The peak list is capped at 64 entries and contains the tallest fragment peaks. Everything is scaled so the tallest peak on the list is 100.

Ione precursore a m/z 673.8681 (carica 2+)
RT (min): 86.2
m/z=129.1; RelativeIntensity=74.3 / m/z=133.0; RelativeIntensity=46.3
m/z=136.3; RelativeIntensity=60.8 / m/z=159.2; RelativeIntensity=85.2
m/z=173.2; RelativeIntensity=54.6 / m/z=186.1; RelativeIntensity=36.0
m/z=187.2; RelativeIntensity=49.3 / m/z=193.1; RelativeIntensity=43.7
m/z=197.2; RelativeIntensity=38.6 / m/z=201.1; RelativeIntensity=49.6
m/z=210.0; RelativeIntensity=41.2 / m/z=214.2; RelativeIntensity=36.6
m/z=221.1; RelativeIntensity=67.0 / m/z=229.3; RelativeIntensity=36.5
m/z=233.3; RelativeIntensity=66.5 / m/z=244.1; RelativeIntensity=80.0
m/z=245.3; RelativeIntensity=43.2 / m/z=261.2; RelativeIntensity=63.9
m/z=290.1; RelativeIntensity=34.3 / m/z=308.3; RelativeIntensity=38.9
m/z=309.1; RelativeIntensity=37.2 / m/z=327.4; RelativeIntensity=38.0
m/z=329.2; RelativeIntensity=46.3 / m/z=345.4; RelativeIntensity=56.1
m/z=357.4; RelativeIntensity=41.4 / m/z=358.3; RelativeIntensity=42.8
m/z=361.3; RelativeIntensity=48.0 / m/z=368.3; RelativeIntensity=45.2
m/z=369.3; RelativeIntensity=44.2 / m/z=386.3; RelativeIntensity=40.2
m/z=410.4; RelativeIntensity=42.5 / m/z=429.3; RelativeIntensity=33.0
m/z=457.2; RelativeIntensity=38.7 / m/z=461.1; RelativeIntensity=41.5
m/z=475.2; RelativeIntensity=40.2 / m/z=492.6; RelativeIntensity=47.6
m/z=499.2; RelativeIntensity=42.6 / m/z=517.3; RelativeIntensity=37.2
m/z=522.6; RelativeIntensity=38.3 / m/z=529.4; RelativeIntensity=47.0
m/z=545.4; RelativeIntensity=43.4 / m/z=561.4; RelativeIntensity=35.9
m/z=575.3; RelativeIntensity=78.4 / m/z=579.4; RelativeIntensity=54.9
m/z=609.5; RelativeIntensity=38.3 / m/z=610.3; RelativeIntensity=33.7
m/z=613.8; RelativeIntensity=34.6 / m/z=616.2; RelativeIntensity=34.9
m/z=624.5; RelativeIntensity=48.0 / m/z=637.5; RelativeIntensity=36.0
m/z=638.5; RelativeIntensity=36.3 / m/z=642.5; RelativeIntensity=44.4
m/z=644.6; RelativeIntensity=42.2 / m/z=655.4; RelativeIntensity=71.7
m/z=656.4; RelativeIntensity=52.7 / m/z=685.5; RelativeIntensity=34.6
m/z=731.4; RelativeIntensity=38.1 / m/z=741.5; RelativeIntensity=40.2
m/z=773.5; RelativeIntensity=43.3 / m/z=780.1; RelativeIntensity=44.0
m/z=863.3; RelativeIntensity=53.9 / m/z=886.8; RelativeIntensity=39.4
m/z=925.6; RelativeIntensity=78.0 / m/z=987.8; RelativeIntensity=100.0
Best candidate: VPYTLEDLAAVR
Posterior probability: 0.99
Modifications: none; Theoretical neutral mass: 1345.7242 Da; Precursor mass error: -1.9 ppm; Protein's organism: Deinococcus radiodurans; Neutral mass: 1345.722 Da; Order not fixed by the main ion series: L8-A9, A10-R12
Labelled peaks:
* 987.8 = y9
* 136.3 = immonium Y
* 345.4 = y3
* 624.5 = y11²⁺
* 529.4 = y5
* 773.5 = y7
* 644.6 = y6
* 886.8 = y8
* 197.2 = b2
* 327.4 = y3-H2O

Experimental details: Digested with trypsin. The experiment used HCD for fragmentation. Fragment m/z values are accurate only to about 0.5.